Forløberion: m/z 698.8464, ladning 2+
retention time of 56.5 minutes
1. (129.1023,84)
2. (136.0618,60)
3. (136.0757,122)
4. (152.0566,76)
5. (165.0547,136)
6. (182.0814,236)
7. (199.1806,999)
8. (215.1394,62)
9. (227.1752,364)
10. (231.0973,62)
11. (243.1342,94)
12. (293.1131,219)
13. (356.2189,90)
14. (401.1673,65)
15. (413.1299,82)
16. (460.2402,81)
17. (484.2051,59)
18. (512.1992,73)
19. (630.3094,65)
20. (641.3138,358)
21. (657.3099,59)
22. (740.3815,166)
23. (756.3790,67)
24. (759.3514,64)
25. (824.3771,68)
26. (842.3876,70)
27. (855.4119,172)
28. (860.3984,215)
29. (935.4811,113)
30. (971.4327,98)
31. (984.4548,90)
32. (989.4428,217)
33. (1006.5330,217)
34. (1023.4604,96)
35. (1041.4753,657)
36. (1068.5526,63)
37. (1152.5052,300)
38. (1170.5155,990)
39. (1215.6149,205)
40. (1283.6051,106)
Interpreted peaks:
m/z 199.1806: a2
m/z 1170.5155: y10
m/z 1041.4753: y9
m/z 227.1752: b2
m/z 641.3138: y5
m/z 1152.5052: y10-H2O
m/z 182.0814: y1
m/z 293.1131: y2-H2O
m/z 1215.6149: b11
m/z 855.4119: y7
m/z 740.3815: y6
m/z 136.0757: immonium Y
m/z 1283.6051: y11
m/z 1023.4604: y9-H2O
m/z 243.1342: int LE
m/z 984.4548: y8
m/z 356.2189: b3
m/z 460.2402: int KTTE
m/z 756.3790: b7
m/z 401.1673: int GEDV
m/z 1068.5526: b10-H2O
m/z 231.0973: int TE
m/z 215.1394: int LE-CO
m/z 657.3099: b6
Possible peptides:
* LLEGEDVKTTEY, 99%
Mods: none
Theoretical neutral mass: 1395.6769 Da
Share of listed intensity explained: 77%
Cleavages seen: 8 of 11

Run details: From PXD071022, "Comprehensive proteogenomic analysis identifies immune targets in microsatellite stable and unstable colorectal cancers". Material from Homo sapiens was analysed. Sample conditions: material: primary tumor tissue (rectum); clinical group: rectum adenocarcinoma; extract: HLA class I peptides (W6/32 immunoprecipitation). No digest: the peptides were measured without adding a protease. Instrument for these spectra: Orbitrap Ascend.